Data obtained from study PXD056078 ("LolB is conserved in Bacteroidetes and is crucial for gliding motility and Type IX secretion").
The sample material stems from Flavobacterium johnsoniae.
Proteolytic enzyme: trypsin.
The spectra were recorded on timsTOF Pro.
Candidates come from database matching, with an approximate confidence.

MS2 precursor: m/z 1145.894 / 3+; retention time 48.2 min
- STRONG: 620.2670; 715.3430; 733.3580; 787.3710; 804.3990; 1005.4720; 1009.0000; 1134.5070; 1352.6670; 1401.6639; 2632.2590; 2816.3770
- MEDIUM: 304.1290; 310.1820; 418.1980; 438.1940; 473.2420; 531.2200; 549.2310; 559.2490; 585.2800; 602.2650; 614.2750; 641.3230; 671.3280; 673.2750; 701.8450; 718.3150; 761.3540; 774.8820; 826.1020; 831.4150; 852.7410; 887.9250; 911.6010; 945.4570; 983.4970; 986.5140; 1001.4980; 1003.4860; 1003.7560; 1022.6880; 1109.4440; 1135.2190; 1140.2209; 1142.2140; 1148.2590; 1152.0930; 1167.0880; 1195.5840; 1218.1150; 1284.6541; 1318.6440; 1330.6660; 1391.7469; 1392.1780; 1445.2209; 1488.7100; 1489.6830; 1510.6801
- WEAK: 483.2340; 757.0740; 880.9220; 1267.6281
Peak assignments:
804.3990: b(8)
2632.2590: y(25)
1401.6639: y(12)
1005.4720: y(8)
733.3580: b(7)
787.3710: b(8)-NH3
620.2670: b(6)
715.3430: b(7)-H2O
2816.3770: y(27)
1134.5070: y(9)
1140.2209: precursor-NH3+++
1488.7100: y(13)
602.2650: b(6)-H2O
549.2310: b(5)
310.1820: y(2)
761.3540: y(6)
887.9250: y(16)++
473.2420: y(3)
418.1980: b(4)
1167.0880: y(22)++
531.2200: b(5)-H2O
559.2490: y(9)-NH3++
Peptide matches:
* NTTTMAIAPTTSSSAILGQTSPGIEPFSSNYYK (prob. 0.90)
Formula: C150H235N37O53S; Calculated mass: 3434.6552 Da; Bonds covered: 14 of 32; Species: Flavobacterium johnsoniae; Measured neutral mass: 3434.660 Da; Stretches of unproven order: N1-T4, P9-T11, S12-L17, G18-T20, P22-I24, P26-F27, S28-N30, Y32-K33